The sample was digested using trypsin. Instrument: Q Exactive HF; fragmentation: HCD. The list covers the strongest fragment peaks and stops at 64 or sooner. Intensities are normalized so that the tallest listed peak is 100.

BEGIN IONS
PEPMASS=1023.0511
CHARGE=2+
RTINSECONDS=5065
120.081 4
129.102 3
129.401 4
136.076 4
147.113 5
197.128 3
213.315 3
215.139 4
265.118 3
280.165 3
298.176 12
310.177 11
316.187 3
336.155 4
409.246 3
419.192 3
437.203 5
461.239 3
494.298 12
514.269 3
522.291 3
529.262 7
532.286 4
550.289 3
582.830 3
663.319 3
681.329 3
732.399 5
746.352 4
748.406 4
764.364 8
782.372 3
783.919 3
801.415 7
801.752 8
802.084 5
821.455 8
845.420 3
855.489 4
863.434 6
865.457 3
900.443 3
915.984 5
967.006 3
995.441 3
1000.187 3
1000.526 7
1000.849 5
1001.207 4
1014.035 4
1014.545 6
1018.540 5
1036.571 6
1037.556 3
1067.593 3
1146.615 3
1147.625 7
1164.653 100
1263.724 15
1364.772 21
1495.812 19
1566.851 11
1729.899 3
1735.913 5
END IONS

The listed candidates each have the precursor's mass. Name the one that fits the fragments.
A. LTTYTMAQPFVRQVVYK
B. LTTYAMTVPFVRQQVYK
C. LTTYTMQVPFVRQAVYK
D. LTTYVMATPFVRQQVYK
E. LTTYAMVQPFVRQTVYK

Chosen: B (LTTYAMTVPFVRQQVYK).

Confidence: very strong, 99%
Explained peaks: 1164.653: y(9), 1364.772: y(11), 1495.812: y(12), 1263.724: y(10), 298.176: b(3)-H2O, 1566.851: y(13), 310.177: y(2), 764.364: b(7)-H2O, 821.455: y(6), 1147.625: y(9)-NH3, 1014.545: prec-NH3(2+), 863.434: b(8)-H2O, 147.113: y(1), 437.203: int. TTYA, 915.984: y(15)(2+), 1735.913: b(15), 336.155: int. TYA, 136.076: immonium Y, 1014.035: prec-H2O(2+), 748.406: y(12)(2+), 120.081: immonium F, 215.139: b(2), 783.919: y(13)(2+), 129.102: y(1)-H2O, 550.289: b(5), 461.239: b(4)-H2O, 865.457: y(14)(2+), 409.246: y(3), 197.128: b(2)-H2O, 663.319: b(6)-H2O, 265.118: int. TY, 522.291: a(5), 681.329: b(6), 1729.899: y(14), 316.187: b(3), 1067.593: y(8), 782.372: b(7), 582.830: y(9)(2+)